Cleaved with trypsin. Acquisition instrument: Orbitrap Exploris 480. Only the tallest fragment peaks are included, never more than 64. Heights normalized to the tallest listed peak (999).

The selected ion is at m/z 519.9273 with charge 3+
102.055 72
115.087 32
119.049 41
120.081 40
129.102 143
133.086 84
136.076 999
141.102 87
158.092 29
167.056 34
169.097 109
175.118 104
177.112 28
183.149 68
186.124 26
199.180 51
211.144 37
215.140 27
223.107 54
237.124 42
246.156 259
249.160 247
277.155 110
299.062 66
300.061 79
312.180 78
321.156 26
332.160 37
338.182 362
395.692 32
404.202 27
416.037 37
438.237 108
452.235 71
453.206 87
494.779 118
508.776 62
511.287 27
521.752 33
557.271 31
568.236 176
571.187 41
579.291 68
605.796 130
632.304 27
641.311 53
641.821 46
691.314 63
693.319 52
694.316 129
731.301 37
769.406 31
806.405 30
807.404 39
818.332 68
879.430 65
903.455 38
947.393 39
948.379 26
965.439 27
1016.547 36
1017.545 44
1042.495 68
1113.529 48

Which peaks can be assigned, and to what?
175.118 y1, 246.156 y2, 579.291 y5, 694.316 y6, 879.430 y7, 1042.495 y8, 521.752 y8^2+, 1113.529 y9, 557.271 y9^2+, 605.796 y10^2+, 404.202 y10^3+, 641.311 y11^2+, 277.155 b2, 158.092 y1-17, 632.304 y11-18^2+, 249.160 a2, 141.102 int(AP-28), 169.097 int(AP), 332.160 int(PAY), 120.081 Imm-F, 136.076 Imm-Y

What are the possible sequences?
YLAPAYK(+57.02)DFADAR - high, 90%